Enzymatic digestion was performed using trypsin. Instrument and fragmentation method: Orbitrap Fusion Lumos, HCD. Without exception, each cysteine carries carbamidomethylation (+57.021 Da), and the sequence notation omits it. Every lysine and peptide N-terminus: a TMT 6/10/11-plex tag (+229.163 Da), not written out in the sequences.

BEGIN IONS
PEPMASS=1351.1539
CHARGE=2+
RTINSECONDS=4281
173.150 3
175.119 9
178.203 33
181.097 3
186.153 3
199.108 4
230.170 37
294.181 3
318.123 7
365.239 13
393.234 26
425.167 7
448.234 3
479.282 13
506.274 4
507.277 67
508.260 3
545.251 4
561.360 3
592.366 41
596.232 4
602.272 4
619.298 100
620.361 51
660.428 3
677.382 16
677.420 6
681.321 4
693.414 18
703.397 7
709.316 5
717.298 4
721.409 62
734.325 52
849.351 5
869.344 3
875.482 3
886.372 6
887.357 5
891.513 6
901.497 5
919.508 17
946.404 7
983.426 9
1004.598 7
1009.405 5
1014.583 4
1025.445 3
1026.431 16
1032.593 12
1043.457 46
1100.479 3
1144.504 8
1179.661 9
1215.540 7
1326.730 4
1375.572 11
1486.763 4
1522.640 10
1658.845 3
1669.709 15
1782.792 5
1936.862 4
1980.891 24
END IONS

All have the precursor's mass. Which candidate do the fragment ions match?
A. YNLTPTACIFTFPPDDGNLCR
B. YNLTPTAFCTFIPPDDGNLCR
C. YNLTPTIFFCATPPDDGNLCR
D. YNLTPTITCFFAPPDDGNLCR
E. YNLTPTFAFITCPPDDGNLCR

C; YNLTPTIFFCATPPDDGNLCR.

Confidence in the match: confident, 99%
Peaks accounted for:
175.119 → y1
181.097 → int. TP-H2O
199.108 → int. TP
230.170 → whole tag
318.123 → y2-NH3
365.239 → a1
393.234 → b1
425.167 → int. PPDD
448.234 → y3
479.282 → a2
507.277 → b2
545.251 → y4-NH3
592.366 → a3
596.232 → int. PPDDGN
602.272 → y5-NH3
619.298 → y5
620.361 → b3
693.414 → a4
703.397 → b4-H2O
717.298 → y6-NH3
721.409 → b4
734.325 → y6
849.351 → y7
891.513 → a6
901.497 → b6-H2O
919.508 → b6
946.404 → y8
1004.598 → a7
1014.583 → b7-H2O
1025.445 → y9-H2O
1026.431 → y9-NH3
1032.593 → b7
1043.457 → y9
1144.504 → y10
1179.661 → b8
1215.540 → y11
1326.730 → b9
1375.572 → y12
1486.763 → b10
1522.640 → y13
1658.845 → b12
1669.709 → y14
1782.792 → y15
1980.891 → y17